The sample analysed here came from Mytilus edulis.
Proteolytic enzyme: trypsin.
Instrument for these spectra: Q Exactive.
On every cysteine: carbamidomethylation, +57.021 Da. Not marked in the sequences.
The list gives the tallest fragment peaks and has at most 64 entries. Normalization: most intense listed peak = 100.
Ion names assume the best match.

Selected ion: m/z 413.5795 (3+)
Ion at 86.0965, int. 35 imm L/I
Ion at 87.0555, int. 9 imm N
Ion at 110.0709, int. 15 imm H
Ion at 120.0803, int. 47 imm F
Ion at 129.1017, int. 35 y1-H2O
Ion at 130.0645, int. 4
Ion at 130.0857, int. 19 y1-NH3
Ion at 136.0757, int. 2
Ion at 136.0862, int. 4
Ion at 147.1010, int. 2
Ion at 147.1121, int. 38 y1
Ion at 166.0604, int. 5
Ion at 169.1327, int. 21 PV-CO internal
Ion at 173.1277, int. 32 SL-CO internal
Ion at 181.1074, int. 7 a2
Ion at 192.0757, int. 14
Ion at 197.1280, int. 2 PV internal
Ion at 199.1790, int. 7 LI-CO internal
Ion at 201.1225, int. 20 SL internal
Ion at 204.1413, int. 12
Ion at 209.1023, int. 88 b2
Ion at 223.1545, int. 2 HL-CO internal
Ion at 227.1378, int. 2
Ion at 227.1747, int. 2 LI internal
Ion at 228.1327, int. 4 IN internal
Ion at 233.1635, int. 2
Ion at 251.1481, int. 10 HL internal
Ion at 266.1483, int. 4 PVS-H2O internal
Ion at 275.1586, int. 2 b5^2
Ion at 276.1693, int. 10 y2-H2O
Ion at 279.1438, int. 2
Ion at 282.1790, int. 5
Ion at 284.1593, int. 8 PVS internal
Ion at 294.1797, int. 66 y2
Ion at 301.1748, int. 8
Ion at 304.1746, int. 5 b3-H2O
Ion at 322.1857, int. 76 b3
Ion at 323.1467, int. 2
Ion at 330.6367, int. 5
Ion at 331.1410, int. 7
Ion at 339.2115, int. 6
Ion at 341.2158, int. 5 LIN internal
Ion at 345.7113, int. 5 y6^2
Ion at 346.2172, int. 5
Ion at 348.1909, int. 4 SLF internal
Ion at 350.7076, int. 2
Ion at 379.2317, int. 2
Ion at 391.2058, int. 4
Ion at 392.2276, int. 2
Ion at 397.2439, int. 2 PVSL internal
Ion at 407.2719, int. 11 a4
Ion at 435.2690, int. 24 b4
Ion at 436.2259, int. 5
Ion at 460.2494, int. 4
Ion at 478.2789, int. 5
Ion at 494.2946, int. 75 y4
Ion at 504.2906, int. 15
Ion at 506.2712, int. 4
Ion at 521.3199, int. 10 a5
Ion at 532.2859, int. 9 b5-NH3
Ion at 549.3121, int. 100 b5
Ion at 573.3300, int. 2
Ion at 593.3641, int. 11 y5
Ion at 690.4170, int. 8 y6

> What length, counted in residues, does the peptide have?
11 residues in total.

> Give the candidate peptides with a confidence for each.
AHLINPVSLFK
Reliability: 99%

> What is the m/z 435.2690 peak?
The signal at m/z 435.2690 is annotated b4: the first 4 residues (AHLI), charge 1+.

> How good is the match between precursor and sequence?
m/z calculated: 413.5800. Resulting error: -1.3 ppm.